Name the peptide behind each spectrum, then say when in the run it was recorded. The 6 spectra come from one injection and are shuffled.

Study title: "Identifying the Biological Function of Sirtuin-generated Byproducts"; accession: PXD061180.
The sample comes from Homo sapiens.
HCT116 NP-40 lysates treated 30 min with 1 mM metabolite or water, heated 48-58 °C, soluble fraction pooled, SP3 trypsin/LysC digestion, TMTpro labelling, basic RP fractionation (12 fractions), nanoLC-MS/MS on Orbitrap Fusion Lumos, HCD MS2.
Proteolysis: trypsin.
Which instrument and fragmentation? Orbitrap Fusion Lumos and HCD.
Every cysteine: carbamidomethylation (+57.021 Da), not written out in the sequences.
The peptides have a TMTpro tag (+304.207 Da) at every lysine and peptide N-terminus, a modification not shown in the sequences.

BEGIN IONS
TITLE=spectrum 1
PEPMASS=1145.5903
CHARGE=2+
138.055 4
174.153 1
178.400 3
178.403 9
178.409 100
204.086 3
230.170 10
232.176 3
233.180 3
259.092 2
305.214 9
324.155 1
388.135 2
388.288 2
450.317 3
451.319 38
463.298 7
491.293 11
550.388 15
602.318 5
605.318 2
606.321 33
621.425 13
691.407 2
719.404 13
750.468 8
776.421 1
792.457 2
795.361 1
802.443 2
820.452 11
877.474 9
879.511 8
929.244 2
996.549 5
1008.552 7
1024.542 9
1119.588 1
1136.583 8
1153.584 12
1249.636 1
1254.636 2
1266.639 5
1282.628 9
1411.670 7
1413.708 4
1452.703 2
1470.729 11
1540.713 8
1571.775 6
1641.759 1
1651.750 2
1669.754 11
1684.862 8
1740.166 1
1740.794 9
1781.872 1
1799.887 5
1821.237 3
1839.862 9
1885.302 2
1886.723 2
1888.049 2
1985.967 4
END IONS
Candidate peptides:
1. WDLTGFEEEEEAVK, 99%
Ions assigned: 259.092 (int. EE), 305.214 (tag ion), 388.135 (int. EEE), 451.319 (y1), 463.298 (a1), 491.293 (b1), 550.388 (y2), 606.321 (b2), 621.425 (y3), 691.407 (a3), 719.404 (b3), 750.468 (y4), 792.457 (a4), 802.443 (b4-H2O), 820.452 (b4), 877.474 (b5), 879.511 (y5), 996.549 (a6), 1008.552 (y6), 1024.542 (b6), 1119.588 (y7-H2O), 1136.583 (p-H2O^2), 1153.584 (b7), 1254.636 (a8), 1266.639 (y8), 1282.628 (b8), 1411.670 (b9), 1413.708 (y9), 1470.729 (y10), 1540.713 (b10), 1571.775 (y11), 1641.759 (a11), 1651.750 (b11-H2O), 1669.754 (b11), 1684.862 (y12), 1740.794 (b12), 1781.872 (y13-H2O), 1799.887 (y13), 1839.862 (b13)
Recorded at 76.9 min

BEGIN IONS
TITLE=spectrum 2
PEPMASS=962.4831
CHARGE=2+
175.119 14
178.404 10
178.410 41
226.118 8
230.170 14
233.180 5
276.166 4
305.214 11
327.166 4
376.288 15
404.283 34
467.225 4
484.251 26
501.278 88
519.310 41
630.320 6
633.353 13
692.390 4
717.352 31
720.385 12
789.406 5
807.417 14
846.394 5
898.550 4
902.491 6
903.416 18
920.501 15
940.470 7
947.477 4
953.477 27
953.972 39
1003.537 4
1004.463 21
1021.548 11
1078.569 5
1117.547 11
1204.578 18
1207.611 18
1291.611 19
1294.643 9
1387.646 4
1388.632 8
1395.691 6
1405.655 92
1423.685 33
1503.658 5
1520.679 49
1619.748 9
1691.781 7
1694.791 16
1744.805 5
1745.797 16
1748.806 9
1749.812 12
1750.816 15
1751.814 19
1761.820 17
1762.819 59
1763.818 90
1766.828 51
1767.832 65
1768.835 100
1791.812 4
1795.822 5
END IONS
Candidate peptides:
1. VDNSSLTGESEPQTR, 99%
Ions assigned: 175.119 (y1), 226.118 (int. PQ), 276.166 (y2), 305.214 (tag ion), 327.166 (int. PQT), 376.288 (a1), 404.283 (b1), 484.251 (y4-NH3), 501.278 (y4), 519.310 (b2), 630.320 (y5), 633.353 (b3), 692.390 (a4), 717.352 (y6), 720.385 (b4), 789.406 (b5-H2O), 807.417 (b5), 846.394 (y7), 902.491 (b6-H2O), 903.416 (y8), 920.501 (b6), 953.477 (p-H2O^2), 953.972 (p-NH3^2), 1003.537 (b7-H2O), 1004.463 (y9), 1021.548 (b7), 1078.569 (b8), 1117.547 (y10), 1204.578 (y11), 1207.611 (b9), 1291.611 (y12), 1294.643 (b10), 1387.646 (y13-H2O), 1388.632 (y13-NH3), 1395.691 (a11), 1405.655 (y13), 1423.685 (b11), 1503.658 (y14-NH3), 1520.679 (y14)
Recorded at 12.2 min

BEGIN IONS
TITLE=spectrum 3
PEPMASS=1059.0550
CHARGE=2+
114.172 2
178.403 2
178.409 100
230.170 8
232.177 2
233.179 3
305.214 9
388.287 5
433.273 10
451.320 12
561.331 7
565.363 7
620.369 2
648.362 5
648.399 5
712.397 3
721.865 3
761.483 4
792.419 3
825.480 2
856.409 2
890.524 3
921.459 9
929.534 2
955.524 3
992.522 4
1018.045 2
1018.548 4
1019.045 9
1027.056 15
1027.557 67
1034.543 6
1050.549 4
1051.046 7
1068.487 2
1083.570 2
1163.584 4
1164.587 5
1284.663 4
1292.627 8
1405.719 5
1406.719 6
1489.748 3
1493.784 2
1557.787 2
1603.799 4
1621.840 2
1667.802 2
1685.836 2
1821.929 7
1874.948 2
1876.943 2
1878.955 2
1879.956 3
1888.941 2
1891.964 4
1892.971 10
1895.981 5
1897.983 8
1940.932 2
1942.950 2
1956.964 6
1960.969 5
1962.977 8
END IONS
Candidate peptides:
1. QQSGSELEELM[Oxidation]NK, 99%
Ions assigned: 305.214 (tag ion), 433.273 (b1), 451.320 (y1), 561.331 (b2), 565.363 (y2), 620.369 (a3), 648.362 (b3), 648.399 (y3-CH4SO), 712.397 (y3), 761.483 (y4-CH4SO), 792.419 (b5), 825.480 (y4), 890.524 (y5-CH4SO), 921.459 (b6), 1027.056 (p-CH4SO^2), 1034.543 (b7), 1050.549 (p-NH3^2), 1051.046 (p-NH3^2 iso1), 1083.570 (y6), 1163.584 (b8), 1164.587 (b8 iso1), 1292.627 (b9), 1405.719 (b10), 1406.719 (b10 iso1), 1667.802 (y12-NH3)
Recorded at 25.6 min

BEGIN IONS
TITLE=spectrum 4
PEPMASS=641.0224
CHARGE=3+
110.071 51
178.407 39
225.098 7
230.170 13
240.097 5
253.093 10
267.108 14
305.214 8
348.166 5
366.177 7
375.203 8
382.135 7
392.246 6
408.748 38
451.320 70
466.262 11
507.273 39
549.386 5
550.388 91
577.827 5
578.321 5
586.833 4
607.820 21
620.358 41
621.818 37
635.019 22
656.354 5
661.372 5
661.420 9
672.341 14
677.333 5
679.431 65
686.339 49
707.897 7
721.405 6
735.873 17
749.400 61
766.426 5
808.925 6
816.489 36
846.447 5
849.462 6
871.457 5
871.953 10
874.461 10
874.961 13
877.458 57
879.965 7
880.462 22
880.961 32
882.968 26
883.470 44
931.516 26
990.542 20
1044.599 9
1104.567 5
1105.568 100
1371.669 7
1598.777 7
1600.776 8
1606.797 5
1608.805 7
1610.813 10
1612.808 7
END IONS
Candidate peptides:
1. SDLEQLDHEVK, 99%
Ions assigned: 110.071 (Imm-H), 225.098 (int. DH-CO), 253.093 (int. DH), 267.108 (int. HE), 305.214 (tag ion), 366.177 (int. LDH), 382.135 (int. DHE), 392.246 (b1), 408.748 (y4^2), 451.320 (y1), 466.262 (y5^2), 507.273 (b2), 550.388 (y2), 577.827 (y7-H2O^2), 578.321 (y7-NH3^2), 586.833 (y7^2), 620.358 (b3), 621.818 (b8^2), 635.019 (p-H2O^3), 661.420 (y3-H2O), 677.333 (b9-H2O^2), 679.431 (y3), 686.339 (b9^2), 707.897 (y9^2), 721.405 (a4), 735.873 (b10^2), 749.400 (b4), 816.489 (y4), 849.462 (a5), 877.458 (b5), 931.516 (y5), 990.542 (b6), 1044.599 (y6), 1105.568 (b7), 1371.669 (b9)
Recorded at 27.3 min

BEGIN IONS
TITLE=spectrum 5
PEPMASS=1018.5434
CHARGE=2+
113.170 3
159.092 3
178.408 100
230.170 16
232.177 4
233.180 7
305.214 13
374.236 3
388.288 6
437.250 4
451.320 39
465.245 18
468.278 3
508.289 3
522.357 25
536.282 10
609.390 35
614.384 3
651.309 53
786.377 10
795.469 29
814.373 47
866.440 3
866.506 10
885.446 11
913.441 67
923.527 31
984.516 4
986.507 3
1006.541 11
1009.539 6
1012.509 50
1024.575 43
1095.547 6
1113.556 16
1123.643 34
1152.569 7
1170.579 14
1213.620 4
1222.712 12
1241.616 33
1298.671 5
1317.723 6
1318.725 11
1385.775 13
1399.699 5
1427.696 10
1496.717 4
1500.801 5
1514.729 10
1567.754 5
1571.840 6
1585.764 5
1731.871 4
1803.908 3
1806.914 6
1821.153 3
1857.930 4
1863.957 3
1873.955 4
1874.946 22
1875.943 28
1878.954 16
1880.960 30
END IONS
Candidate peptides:
1. CADYVVTGAWSAK, 99%
Ions assigned: 159.092 (Imm-W), 305.214 (tag ion), 437.250 (a1), 451.320 (y1), 465.245 (b1), 508.289 (a2), 522.357 (y2), 536.282 (b2), 609.390 (y3), 651.309 (b3), 786.377 (a4), 795.469 (y4), 814.373 (b4), 866.506 (y5), 885.446 (a5), 913.441 (b5), 923.527 (y6), 984.516 (a6), 1009.539 (p-H2O^2), 1012.509 (b6), 1024.575 (y7), 1095.547 (b7-H2O), 1113.556 (b7), 1123.643 (y8), 1152.569 (b8-H2O), 1170.579 (b8), 1213.620 (a9), 1222.712 (y9), 1241.616 (b9), 1385.775 (y10), 1399.699 (a10), 1427.696 (b10), 1496.717 (b11-H2O), 1500.801 (y11), 1514.729 (b11), 1567.754 (b12-H2O), 1571.840 (y12), 1585.764 (b12)
Recorded at 47.5 min

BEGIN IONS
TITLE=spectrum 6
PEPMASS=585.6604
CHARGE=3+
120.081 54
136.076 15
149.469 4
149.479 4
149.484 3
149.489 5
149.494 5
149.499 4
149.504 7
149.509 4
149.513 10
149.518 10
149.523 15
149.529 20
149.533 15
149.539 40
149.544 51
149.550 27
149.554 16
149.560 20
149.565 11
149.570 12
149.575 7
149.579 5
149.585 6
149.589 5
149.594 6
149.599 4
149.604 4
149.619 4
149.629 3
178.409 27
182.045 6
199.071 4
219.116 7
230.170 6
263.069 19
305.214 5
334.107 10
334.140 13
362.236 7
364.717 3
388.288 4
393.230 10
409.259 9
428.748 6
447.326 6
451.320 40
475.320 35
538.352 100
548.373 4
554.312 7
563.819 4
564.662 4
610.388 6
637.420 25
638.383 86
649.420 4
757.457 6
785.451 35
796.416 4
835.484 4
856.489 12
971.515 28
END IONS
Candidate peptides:
1. GIYFADM[Oxidation]VSK, 99%
Ions assigned: 120.081 (Imm-F), 136.076 (Imm-Y), 263.069 (int. DM[Oxidation]), 305.214 (tag ion), 334.107 (int. ADM[Oxidation]), 334.140 (int. FAD), 362.236 (b1), 447.326 (a2), 451.320 (y1), 475.320 (b2), 538.352 (y2), 610.388 (a3), 637.420 (y3), 638.383 (b3), 757.457 (a4), 785.451 (b4), 835.484 (y5-CH4SO), 856.489 (b5), 971.515 (b6)
Recorded at 44.0 min